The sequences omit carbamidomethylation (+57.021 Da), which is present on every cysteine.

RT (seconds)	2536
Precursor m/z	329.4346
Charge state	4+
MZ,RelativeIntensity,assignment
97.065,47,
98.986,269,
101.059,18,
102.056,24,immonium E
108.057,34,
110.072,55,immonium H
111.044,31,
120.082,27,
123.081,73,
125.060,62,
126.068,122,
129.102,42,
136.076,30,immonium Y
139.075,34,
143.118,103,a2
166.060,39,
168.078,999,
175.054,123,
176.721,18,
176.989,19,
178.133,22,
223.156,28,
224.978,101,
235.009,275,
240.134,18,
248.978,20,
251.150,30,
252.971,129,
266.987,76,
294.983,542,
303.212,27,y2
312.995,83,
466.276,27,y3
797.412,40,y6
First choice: AVPHLTTEYKR (0.90)
Elemental formula: C59H95N17O17 | Calculated mass: 1313.7092 Da | Precursor error: +0.1 ppm | Share of listed intensity explained: 9% | Protein's organism: Streptococcus pneumoniae | Neutral mass: 1313.709 Da

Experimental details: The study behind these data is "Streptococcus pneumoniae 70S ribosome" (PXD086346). The sample was obtained from Streptococcus pneumoniae TIGR4. Sample conditions: strain: TIGR4; material: purified 70S ribosome; extract: in-gel trypsin digest, three gel slices. Enzyme: trypsin. Mass spectrometer: Q Exactive HF.